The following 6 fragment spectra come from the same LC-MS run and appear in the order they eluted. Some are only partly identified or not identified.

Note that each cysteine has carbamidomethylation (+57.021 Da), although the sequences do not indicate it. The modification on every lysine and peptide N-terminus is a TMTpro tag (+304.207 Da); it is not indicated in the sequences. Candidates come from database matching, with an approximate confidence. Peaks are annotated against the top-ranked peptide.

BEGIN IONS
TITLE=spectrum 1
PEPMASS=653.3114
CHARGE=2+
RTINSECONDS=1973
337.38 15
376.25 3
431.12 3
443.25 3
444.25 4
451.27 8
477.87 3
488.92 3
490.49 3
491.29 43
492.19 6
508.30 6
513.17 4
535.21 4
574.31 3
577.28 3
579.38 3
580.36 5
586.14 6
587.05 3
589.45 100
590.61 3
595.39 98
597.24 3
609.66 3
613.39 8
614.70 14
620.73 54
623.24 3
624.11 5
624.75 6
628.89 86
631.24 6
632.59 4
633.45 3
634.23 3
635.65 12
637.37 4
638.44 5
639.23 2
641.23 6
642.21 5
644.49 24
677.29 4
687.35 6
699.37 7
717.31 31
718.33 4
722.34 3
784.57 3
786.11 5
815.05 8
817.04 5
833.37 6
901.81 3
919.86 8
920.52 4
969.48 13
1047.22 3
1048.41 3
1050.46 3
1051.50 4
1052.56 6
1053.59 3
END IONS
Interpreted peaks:
491.29,b2
492.19,b2 13C
628.89,y5
717.31,y6-H3PO4
718.33,y6-H3PO4 13C
815.05,y6
833.37,b5-H3PO4
Hits:
1. ADWSS[Phospho]LSR	55%
2. ADWSSLS[Phospho]R	20%
3. ADWS[Phospho]SLSR	15%

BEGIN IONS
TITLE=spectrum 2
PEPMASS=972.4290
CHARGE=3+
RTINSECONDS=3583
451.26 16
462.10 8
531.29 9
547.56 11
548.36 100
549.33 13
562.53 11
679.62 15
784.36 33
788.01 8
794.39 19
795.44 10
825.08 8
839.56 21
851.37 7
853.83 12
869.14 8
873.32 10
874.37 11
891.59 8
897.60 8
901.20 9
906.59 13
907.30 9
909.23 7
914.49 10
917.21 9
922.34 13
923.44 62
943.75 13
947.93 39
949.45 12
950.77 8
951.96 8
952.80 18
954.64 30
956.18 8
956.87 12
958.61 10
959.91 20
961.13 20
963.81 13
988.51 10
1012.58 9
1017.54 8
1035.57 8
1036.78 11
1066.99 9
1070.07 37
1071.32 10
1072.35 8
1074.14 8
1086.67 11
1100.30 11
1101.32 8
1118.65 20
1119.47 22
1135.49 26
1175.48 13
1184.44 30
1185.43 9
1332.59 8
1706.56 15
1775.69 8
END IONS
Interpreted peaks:
451.26,y1
531.29,y2-NH3
548.36,y2
549.33,y2 13C
794.39,y4
795.44,y4 13C
825.08,y11^2+
853.83,b11^2+
897.60,b12^2+
922.34,y5
1012.58,b15-H3PO4^2+
1017.54,y6-H2O
1035.57,y6
1036.78,y14^2+
1070.07,b16-H3PO4^2+
1135.49,b17-H3PO4^2+
1175.48,b17-H2O^2+
1184.44,b17^2+ or b18-H3PO4^2+
1706.56,b11
1775.69,b12-H2O
Hits:
1. SVAS[Phospho]NQS[Phospho]EM[Oxidation]EYSSLQDMPK	65%
2. S[Phospho]VASNQS[Phospho]EM[Oxidation]EYSSLQDMPK	5%

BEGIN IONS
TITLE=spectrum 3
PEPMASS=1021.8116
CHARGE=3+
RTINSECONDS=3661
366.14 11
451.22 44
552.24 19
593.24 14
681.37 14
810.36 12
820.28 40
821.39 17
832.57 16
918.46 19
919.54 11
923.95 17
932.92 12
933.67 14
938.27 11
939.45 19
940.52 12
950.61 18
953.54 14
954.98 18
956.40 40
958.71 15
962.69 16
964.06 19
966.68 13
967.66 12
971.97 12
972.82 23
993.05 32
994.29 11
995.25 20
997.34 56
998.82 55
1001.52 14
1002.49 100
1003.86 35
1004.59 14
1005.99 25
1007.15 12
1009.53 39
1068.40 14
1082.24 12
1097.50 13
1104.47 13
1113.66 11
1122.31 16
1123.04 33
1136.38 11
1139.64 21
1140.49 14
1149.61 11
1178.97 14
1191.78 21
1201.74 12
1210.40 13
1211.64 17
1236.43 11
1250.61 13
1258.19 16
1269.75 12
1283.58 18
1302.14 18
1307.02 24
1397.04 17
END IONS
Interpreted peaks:
451.22,y1
552.24,y2
681.37,y3
810.36,y4
820.28,b5
821.39,b5 13C
918.46,b15-H2O^2+
932.92,y15^2+
939.45,y5
940.52,y5 13C
998.82,b17^2+
1068.40,y6
1210.40,y8
1258.19,b22-H3PO4^2+
1307.02,b22^2+
Hits:
1. AADEEPDS[Phospho]PSGALQTAAEEEETK	90%
2. AADEEPDSPS[Phospho]GALQTAAEEEETK	5%
3. AADEEPDSPSGALQT[Phospho]AAEEEETK	5%
Protein match: Probable ATP-dependent RNA helicase DDX47 (Ddx47, Q9CWX9)

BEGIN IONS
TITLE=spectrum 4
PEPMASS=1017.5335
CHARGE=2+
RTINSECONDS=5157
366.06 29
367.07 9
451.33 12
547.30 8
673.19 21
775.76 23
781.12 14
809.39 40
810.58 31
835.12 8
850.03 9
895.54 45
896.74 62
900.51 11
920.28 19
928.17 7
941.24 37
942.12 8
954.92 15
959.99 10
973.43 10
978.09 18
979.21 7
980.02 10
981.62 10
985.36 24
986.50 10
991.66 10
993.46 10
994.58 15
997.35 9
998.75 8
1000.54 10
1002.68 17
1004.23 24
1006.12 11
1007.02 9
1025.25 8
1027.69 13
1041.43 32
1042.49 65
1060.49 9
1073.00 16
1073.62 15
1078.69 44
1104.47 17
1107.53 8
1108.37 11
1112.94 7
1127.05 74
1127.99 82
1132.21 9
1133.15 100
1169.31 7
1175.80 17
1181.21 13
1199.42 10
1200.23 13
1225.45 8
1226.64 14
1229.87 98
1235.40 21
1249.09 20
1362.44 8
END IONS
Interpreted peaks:
451.33,y1
547.30,b2
809.39,b4
895.54,y5
1041.43,b6-H3PO4
1225.45,y7
Hits:
1. ELFDYS[Phospho]PPLHK	95%
Protein match: Bcl-2-associated transcription factor 1 (Bclaf1, Q8K019)

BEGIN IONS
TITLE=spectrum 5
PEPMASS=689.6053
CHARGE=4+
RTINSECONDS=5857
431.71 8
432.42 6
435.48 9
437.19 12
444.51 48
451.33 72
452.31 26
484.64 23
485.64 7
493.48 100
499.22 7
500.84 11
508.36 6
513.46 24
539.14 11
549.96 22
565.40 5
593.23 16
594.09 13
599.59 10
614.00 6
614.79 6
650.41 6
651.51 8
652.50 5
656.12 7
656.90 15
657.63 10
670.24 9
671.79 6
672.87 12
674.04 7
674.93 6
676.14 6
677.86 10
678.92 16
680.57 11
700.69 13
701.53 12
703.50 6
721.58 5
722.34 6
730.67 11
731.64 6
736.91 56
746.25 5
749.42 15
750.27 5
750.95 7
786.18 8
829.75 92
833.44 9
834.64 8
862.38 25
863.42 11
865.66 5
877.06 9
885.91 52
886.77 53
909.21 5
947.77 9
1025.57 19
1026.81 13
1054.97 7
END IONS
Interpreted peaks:
444.51,y6-H3PO4^2+ or y5^2+
451.33,y1
493.48,y6^2+
549.96,y7^2+
565.40,y8-H3PO4^2+
672.87,y10-H3PO4^2+
736.91,y11-H3PO4^2+
749.42,b4
750.27,b4 13C
786.18,y11^2+
829.75,b11^2+
862.38,b5
863.42,b5 13C
877.06,b12-H2O^2+
885.91,b12^2+
1025.57,b6
Hits:
1. FSPLLYCQSQELPNGS[Phospho]VK	99%
Protein match: Na(+)/H(+) exchange regulatory cofactor NHE-RF3 (Pdzk1, Q9JIL4)

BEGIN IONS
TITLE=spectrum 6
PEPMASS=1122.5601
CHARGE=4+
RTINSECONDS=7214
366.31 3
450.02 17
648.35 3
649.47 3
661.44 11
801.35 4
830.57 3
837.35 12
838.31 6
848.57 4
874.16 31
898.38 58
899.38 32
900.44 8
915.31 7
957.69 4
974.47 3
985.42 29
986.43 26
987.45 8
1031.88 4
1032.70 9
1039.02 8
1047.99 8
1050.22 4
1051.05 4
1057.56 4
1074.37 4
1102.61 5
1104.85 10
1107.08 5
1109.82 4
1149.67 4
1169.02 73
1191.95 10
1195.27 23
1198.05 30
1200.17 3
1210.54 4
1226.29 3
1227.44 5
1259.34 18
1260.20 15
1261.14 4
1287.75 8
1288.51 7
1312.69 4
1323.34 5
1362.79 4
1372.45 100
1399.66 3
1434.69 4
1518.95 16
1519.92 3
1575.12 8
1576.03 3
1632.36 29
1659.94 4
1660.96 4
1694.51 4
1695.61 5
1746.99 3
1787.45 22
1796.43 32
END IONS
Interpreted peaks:
450.02,y9^2+
661.44,b4-H3PO4
801.35,y8
837.35,b12^2+
898.38,y9
899.38,y9 13C
957.69,y19^2+
985.42,y10
1031.88,b15^2+
1210.54,b19-H3PO4^2+
1259.34,b19^2+
1287.75,b20^2+
1362.79,b22-H2O^2+
1434.69,y14-H2O
1695.61,b28^2+
Hits:
1. EASS[Phospho]PPTHIQLQEEMEPVEGPAPPVLIQLSPPNTDAGAR	60%
2. EAS[Phospho]SPPTHIQLQEEMEPVEGPAPPVLIQLSPPNTDAGAR	25%
Protein match: Apoptotic chromatin condensation inducer in the nucleus (Acin1, Q9JIX8)

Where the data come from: The sample was prepared from Mus musculus. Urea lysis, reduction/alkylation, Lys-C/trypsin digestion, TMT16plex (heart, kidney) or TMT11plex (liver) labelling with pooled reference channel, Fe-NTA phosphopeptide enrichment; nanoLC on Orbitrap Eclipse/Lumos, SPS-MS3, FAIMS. Conditions of this sample: strain: Collaborative Cross strains (mixed in multiplex); material: kidney; treatment: fasted 6 hours; extract: Fe-NTA phosphopeptide enrichment; multiplexed samples: male and female mice of 58 Collaborative Cross strains plus pooled reference. The digest was prepared with trypsin. Fragmentation type: CID. Low-resolution MS/MS; allow 0.5 m/z on fragment masses.